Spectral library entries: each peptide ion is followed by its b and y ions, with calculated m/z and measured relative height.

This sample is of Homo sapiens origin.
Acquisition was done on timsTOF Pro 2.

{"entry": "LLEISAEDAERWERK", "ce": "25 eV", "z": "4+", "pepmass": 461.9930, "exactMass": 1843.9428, "ms2": [[356.218, 64, "b3"], [452.243, 75, "y6^2+"], [487.762, 63, "y7^2+"], [545.275, 100, "y8^2+"], [609.797, 54, "y9^2+"], [618.336, 31, "y4"], [645.315, 55, "y10^2+"], [688.831, 49, "y11^2+"], [745.373, 34, "y12^2+"]]}

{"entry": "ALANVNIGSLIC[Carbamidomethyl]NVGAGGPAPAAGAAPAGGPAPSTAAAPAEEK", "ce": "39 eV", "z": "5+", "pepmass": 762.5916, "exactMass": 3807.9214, "ms2": [[276.155, 48, "y2"], [287.148, 56, "y5^2+"], [358.185, 44, "y7^2+"], [370.208, 15, "b4"], [405.198, 43, "y3"], [469.277, 35, "b5"], [476.235, 49, "y4"], [536.269, 48, "y11^2+"], [573.288, 92, "y5"], [583.320, 36, "b6"], [620.314, 33, "y13^2+"], [644.325, 57, "y6"], [648.825, 32, "y14^2+"], [696.404, 56, "b7"], [712.854, 30, "y16^2+"], [715.362, 66, "y7"], [753.425, 22, "b8"], [761.381, 48, "y17^2+"], [786.399, 76, "y8"], [796.899, 42, "y18^2+"], [832.418, 18, "y19^2+"], [840.457, 26, "b9"], [887.447, 48, "y9"], [896.447, 14, "y21^2+"], [953.541, 26, "b10"], [974.479, 37, "y10"], [1016.011, 36, "y24^2+"], [1066.625, 44, "b11"], [1071.532, 100, "y11"], [1142.569, 15, "y12"], [1185.588, 19, "y29^2+"], [1226.656, 14, "b12"], [1239.622, 20, "y13"], [1296.643, 24, "y14"], [1340.699, 16, "b13"], [1353.664, 26, "y15"], [1424.702, 10, "y16"], [1439.767, 3, "b14"], [1521.754, 19, "y17"]]}

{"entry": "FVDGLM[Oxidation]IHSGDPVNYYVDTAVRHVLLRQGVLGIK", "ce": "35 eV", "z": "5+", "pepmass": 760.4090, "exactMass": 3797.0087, "ms2": [[247.144, 57, "b2"], [317.218, 56, "y3"], [362.171, 100, "b3"], [594.771, 67, "b11^2+"], [749.853, 59, "b14^2+"], [794.512, 78, "y14^2+"], [831.385, 64, "b15^2+"], [912.917, 20, "b16^2+"], [929.455, 40, "b8"], [983.636, 54, "y9"], [987.602, 54, "y18^2+"], [1069.134, 15, "y19^2+"], [1150.666, 38, "y20^2+"], [1188.535, 63, "b11"], [1207.687, 19, "y21^2+"], [1257.221, 39, "y22^2+"], [1384.657, 61, "b13"], [1435.288, 15, "y26^2+"]]}

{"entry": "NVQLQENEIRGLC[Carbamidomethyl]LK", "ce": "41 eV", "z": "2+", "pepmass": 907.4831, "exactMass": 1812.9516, "ms2": [[342.177, 100, "b3"], [420.228, 34, "y3"], [455.261, 57, "b4"], [583.320, 51, "b5"], [590.333, 64, "y5"], [712.362, 33, "b6"], [746.434, 49, "y6"], [826.405, 92, "b7"], [859.518, 76, "y7"], [955.448, 35, "b8"], [988.561, 71, "y8"], [1102.604, 34, "y9"], [1231.646, 65, "y10"], [1281.655, 69, "b11"], [1359.705, 67, "y11"], [1394.739, 47, "b12"], [1600.848, 39, "y13"]]}

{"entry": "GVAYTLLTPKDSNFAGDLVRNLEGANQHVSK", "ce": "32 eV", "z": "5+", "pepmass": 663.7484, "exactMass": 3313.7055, "ms2": [[228.134, 73, "b3"], [333.213, 19, "y3"], [420.720, 70, "y8^2+"], [470.272, 51, "y4"], [598.331, 54, "y5"], [782.931, 85, "y14^2+"], [783.411, 47, "y7"], [840.432, 83, "y8"], [840.445, 78, "y15^2+"], [868.956, 79, "y16^2+"], [904.474, 72, "y17^2+"], [978.008, 63, "y18^2+"], [1035.030, 100, "y19^2+"], [1078.546, 56, "y20^2+"], [1159.636, 6, "b11"], [1173.626, 41, "b22^2+"], [1196.602, 9, "y11"], [1248.633, 14, "y23^2+"]]}